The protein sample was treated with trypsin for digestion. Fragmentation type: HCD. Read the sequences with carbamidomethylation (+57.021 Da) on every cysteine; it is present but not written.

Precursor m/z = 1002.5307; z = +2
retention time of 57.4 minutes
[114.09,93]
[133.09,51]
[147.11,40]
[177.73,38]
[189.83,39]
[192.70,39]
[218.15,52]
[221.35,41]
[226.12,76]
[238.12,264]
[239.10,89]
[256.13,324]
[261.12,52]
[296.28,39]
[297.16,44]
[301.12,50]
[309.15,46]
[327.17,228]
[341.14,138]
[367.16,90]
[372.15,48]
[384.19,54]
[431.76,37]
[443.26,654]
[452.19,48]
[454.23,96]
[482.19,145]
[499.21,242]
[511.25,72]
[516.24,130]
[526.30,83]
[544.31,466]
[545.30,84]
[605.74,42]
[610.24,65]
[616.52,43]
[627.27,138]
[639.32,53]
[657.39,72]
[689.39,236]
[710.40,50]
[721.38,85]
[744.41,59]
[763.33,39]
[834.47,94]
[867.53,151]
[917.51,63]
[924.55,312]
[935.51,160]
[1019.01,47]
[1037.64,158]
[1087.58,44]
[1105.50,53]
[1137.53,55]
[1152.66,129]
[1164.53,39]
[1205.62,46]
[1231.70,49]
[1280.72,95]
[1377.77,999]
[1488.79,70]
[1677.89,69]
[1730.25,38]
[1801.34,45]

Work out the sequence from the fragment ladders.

The 2+ precursor at m/z 1002.5307 corresponds to a neutral mass of 2003.047 Da.

y ions in order from the C-terminus, measured from water plus a proton (19.018):
y1 147.11: +128.09 = K
y2 218.15: +71.04 = A
y4 443.26: +225.11 = perhaps P + Q (order unknown)
y5 544.31: +101.05 = T
y6 657.39: +113.08 = L/I
y8 867.53: +210.14 = perhaps L/I + P (order unknown)
y9 924.55: +57.02 = G
y10 1037.64: +113.09 = L/I
y11 1152.66: +115.02 = D
y(n) 1280.72: +128.06 = perhaps Q, or A + G (order unknown)
y(n) 1377.77: +97.05 = P
y(n) 1677.89: +300.12 = perhaps H + Y, or N + W (order unknown)
Step from the final y ion to the whole peptide (MH+): 326.16 = an unresolved gap

b series, read from the N-terminus, starting from a proton (1.007):
b(n) 256.13: +255.12 = an unresolved gap
b(n) 327.17: +71.04 = A
b(n) 384.19: +57.02 = G
b(n) 499.21: +115.02 = D
b(n) 627.27: +128.06 = Q

These steps get as far as <255.12>AGDQP<128.06>DLG<210.14>LT<225.11>AK, leaving the gaps open. Read L as L or I.

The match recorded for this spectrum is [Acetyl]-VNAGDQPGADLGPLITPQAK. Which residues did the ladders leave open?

The gap of 255.12 is [Acetyl]-VN, calculated 255.122.
The gap of 128.06 is GA, calculated 128.059.
The gap of 210.14 is PL, calculated 210.137.
The gap of 225.11 is PQ, calculated 225.111.
The whole peptide comes to 2003.032 Da, against 2003.047 measured.

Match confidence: very likely
Annotation: y14 1377.77 | y4 443.26 | y5 544.31 | b2 256.13 | y9 924.55 | b2-18 238.12 | b5 499.21 | y14(2+) 689.39 | b3 327.17 | y10 1037.64 | y8 867.53 | b5-17 482.19 | b6 627.27 | DQP internal 341.14 | y11 1152.66 | PGADL internal 454.23 | y13 1280.72 | a1 114.09 | b4-17 367.16 | b2-17 239.10 | y5-18 526.30 | QP internal 226.12 | y6 657.39 | y15-17 1488.79 | y17 1677.89 | b6-17 610.24 | y15-18(2+) 744.41 | b4 384.19 | y2 218.15 | GDQ internal 301.12 | b3-18 309.15 | PQA internal 297.16 | y1 147.11 | b8-18 763.33